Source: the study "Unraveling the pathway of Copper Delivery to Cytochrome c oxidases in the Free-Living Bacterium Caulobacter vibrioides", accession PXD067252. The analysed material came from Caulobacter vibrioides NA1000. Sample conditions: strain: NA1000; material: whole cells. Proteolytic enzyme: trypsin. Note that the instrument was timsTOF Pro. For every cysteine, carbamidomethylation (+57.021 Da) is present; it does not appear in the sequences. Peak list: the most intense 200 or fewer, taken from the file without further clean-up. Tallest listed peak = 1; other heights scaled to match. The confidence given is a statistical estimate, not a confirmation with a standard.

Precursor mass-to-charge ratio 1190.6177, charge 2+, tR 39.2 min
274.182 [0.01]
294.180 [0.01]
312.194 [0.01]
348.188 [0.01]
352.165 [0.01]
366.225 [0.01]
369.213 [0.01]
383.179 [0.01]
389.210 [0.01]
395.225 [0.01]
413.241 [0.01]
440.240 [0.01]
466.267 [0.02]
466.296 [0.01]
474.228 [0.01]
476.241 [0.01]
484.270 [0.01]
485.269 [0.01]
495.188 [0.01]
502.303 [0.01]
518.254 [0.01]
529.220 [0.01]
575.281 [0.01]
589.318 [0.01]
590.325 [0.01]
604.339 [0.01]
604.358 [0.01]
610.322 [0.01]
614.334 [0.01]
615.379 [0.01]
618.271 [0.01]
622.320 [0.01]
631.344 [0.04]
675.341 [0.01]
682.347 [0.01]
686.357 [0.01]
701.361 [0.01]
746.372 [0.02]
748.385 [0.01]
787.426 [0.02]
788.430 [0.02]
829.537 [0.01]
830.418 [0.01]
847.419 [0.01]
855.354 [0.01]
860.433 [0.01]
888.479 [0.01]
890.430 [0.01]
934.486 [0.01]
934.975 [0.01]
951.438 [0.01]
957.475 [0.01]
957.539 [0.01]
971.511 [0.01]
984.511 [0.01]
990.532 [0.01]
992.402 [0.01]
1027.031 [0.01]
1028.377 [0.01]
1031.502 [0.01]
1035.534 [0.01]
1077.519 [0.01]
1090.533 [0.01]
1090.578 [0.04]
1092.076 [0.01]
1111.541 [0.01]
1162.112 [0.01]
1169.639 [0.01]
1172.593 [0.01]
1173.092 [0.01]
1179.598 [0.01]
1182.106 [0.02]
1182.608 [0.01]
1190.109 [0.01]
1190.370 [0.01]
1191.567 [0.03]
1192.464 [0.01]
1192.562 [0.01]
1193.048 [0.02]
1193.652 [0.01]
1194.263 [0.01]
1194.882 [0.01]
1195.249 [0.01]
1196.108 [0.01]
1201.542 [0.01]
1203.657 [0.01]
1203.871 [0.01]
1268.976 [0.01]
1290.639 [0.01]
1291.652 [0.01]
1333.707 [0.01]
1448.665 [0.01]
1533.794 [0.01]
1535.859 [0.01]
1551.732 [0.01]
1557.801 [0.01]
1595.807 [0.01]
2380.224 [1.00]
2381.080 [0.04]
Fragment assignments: 389.210 y3 | 476.241 y4 | 787.426 y7 | 888.479 y8 | 1090.578 y10 | 1203.657 y11 | 312.194 b3 | 413.241 b4 | 631.344 b6 | 746.372 b7 | 847.419 b8 | 971.511 y9-H2O | 294.180 b3-H2O | 395.225 b4-H2O | 466.267 b5-H2O | 1031.502 b10-H2O | 1182.106 parent-NH3++ | 2380.224 parent | 788.430 y7 isotope | 1182.608 parent-NH3++ isotope
Ranking:
1) TPITAFN(deam)TTTGAITTTPTISDVR: good, 90%
Formula: C103H170N26O38
Calculated monoisotopic mass: 2379.2169 Da
Precursor mass error: +1.6 ppm
Cleavages seen: 11 of 22
Protein match: TonB-dependent outer membrane receptor ChvT (chvT, A0A0H3CCA6)
Residues: 451-473
Neutral mass: 2379.221 Da